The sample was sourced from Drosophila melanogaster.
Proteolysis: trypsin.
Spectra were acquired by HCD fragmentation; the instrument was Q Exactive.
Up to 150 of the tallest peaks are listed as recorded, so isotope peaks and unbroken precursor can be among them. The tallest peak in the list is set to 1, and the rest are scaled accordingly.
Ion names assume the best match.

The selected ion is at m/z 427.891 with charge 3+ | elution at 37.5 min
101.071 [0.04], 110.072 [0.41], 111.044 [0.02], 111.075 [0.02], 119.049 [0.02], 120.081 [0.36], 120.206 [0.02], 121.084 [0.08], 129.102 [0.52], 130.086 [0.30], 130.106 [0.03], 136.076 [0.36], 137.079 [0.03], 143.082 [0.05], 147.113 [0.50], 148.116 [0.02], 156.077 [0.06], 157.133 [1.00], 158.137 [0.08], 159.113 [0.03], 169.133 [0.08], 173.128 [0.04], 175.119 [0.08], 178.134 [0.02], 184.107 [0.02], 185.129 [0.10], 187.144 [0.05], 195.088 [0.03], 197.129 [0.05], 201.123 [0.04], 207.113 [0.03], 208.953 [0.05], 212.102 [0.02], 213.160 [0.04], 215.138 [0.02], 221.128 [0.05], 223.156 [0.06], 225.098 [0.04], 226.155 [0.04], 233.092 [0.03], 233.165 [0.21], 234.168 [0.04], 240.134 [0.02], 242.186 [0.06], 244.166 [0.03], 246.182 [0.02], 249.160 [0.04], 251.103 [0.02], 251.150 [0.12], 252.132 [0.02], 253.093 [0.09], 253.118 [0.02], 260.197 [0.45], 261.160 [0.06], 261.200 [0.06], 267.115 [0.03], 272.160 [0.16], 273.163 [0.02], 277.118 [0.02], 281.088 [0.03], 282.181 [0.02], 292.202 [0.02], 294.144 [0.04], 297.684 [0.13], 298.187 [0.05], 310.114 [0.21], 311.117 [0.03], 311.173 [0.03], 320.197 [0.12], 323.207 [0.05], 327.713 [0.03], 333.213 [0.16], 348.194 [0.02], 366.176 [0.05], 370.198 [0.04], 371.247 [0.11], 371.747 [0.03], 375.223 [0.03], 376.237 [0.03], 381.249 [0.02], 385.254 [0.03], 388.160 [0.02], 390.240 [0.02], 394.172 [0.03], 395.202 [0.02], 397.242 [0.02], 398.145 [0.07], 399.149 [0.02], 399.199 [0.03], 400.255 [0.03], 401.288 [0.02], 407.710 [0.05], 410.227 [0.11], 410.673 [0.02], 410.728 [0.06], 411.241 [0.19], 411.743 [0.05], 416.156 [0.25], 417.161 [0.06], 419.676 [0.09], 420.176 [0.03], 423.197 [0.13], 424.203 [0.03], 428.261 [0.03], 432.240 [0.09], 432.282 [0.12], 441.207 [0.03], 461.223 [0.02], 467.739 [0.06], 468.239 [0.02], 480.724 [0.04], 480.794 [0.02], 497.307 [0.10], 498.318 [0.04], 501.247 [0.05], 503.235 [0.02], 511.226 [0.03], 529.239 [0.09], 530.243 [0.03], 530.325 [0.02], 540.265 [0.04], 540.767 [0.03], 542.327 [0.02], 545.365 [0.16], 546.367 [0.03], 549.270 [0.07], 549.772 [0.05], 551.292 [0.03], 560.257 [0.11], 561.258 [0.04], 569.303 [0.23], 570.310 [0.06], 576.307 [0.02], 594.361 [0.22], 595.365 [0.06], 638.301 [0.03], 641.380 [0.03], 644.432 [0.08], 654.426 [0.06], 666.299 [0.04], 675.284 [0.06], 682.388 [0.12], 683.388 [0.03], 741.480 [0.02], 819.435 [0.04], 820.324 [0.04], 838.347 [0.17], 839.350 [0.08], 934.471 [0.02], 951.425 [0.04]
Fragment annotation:
147.113 y1 +K
260.197 y2 +L
375.223 y3 +D
432.240 y4 +G
569.303 y5 +H
682.388 y6 +L
410.227 y7^2+ +H
934.471 y8 +D
467.739 y8^2+
549.270 y9^2+ +Y
185.129 b2 +AI
348.194 b3 +Y
129.102 y1-18
130.086 y1-17
242.186 y2-18
551.292 y5-18
540.265 y9-18^2+
157.133 a2
320.197 a3
195.088 int(HG)
223.156 int(HL-28)
225.098 int(DH-28)
251.150 int(HL)
253.093 int(DH)
310.114 int(HGD)
366.176 int(DHL)
416.156 int(YDH)
423.197 int(LHGD)
503.235 int(DHLH)
529.239 int(IYDH)
110.072 imm. H
136.076 imm. Y
111.075 imm. H 13C
130.106 y1-18 13C
137.079 imm. Y 13C
148.116 y1 13C
158.137 a2 13C
261.200 y2 13C
311.117 int(HGD) 13C
410.728 y7^2+ 13C
417.161 int(YDH) 13C
424.203 int(LHGD) 13C
468.239 y8^2+ 13C
530.243 int(IYDH) 13C
540.767 y9-18^2+ 13C
549.772 y9^2+ 13C
570.310 y5 13C
683.388 y6 13C
First choice: AIYDHLHGDLK (0.99)
Modifications: none
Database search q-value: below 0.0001
Order not fixed by the main ion series: A1-I2